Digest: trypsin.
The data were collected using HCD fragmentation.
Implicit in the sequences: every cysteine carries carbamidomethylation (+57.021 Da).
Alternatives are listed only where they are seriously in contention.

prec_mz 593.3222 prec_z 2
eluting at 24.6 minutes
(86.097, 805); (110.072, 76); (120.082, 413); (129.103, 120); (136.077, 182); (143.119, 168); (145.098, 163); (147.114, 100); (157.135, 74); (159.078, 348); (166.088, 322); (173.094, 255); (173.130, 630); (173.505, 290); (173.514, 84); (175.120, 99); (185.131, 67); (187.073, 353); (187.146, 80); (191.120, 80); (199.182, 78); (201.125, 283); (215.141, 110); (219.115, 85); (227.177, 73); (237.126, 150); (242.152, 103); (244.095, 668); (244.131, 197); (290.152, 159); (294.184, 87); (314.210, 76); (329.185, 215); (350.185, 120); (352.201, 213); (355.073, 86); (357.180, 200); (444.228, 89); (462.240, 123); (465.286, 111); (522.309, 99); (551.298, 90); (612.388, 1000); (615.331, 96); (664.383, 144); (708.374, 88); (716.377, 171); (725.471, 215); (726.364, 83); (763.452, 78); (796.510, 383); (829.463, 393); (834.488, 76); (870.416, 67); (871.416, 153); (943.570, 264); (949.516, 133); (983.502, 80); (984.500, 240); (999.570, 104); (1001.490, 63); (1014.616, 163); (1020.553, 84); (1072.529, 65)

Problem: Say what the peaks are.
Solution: 86.097 -> imm L/I; 110.072 -> imm H; 120.082 -> imm F; 159.078 -> a2; 166.088 -> y1; 187.073 -> b2; 219.115 -> y2-H2O; 237.126 -> y2; 242.152 -> internal AGI; 244.095 -> b3; 290.152 -> y3-H2O; 329.185 -> a4; 352.201 -> internal ITH; 357.180 -> b4; 465.286 -> internal IITH; 615.331 -> y6; 708.374 -> b7; 716.377 -> y7; 829.463 -> y8; 949.516 -> b10; 999.570 -> y10; 1020.553 -> b11

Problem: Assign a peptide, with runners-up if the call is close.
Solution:
- DAGIITHIGAAF: 99%

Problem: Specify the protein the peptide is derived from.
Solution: Sulfite reductase [NADPH] flavoprotein component (MET10, P39692), residues 941 to 952.

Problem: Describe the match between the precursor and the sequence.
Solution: The calculated m/z comes out at 593.3168, for an error of +9.2 ppm.

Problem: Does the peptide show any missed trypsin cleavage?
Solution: It has none.

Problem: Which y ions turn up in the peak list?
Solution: y1, y2, y6, y7, y8 and y10.